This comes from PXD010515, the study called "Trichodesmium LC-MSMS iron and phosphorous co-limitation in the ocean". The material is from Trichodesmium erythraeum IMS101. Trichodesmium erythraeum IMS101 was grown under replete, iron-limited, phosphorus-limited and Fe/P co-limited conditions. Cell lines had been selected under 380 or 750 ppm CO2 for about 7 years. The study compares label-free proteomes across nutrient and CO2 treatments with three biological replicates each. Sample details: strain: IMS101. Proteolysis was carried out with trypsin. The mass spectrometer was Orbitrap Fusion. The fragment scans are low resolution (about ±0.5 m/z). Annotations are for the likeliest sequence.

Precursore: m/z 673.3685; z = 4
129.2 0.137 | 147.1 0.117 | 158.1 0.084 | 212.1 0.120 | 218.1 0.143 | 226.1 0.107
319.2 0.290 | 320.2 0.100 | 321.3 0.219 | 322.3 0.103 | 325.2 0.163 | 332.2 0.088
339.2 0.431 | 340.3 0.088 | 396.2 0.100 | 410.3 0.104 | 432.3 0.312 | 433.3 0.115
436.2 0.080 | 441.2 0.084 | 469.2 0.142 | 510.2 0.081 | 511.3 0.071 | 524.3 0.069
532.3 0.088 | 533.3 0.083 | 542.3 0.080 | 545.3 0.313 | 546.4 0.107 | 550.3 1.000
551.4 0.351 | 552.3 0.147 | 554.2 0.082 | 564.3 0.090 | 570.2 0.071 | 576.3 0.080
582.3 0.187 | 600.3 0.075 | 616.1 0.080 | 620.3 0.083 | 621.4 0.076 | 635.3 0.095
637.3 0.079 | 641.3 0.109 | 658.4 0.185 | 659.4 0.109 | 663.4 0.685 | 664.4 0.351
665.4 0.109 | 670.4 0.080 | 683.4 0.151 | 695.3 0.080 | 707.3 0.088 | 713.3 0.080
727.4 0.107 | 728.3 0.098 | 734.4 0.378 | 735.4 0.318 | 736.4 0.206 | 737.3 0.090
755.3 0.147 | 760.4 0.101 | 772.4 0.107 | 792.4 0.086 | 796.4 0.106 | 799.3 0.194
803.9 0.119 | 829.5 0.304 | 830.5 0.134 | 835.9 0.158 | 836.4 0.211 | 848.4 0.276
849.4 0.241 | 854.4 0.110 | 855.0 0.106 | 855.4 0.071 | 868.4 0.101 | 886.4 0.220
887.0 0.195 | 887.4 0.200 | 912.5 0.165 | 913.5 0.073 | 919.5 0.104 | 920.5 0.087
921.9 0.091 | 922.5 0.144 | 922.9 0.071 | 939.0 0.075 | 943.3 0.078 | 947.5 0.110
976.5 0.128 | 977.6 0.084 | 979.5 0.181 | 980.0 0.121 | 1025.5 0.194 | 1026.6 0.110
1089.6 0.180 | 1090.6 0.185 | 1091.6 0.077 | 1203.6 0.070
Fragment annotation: y1 +K at 147.1, y2 +A at 218.1, y3 +T at 319.2, y4 +L at 432.3, y5 +L at 545.3, y6 +L at 658.4, y7 +N at 772.4, y8 +G at 829.5, y9 +M[Oxidation] at 976.5, y10 +L at 1089.6, y12++ +HI at 670.4, y15++ +SED at 836.4, y16++ +T at 886.4, y17++ +A at 921.9, y18++ +N at 979.5, b2 +KP at 226.1, b3 +I at 339.2, b4 +P at 436.2, b5 +N at 550.3, b6 +L at 663.4, b6++ at 332.2, b7 +A at 734.4, b8 +N at 848.4, b9 +A at 919.5, b5-H2O at 532.3, b11-NH3 at 1090.6, y14++ or b15-H2O++ at 792.4, y4 isotope at 433.3, y5 isotope at 546.4, b5 isotope at 551.4, b6 isotope at 664.4, y9 isotope at 977.6, b11-NH3 isotope at 1091.6
Candidate sequences:
#1 KPIPNLANATSEDHILM[Oxidation]GNLLLTAK (99%)
PTMs: oxidation on M17
Chemical formula: C118H200N32O37S
Error: -0.9 ppm
Explained intensity: 49%
Bonds covered: 20 of 24
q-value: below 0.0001
Taxon: Trichodesmium erythraeum
Neutral mass: 2689.445 Da
Order taken from the database: K1-P2, S11-D13, H14-I15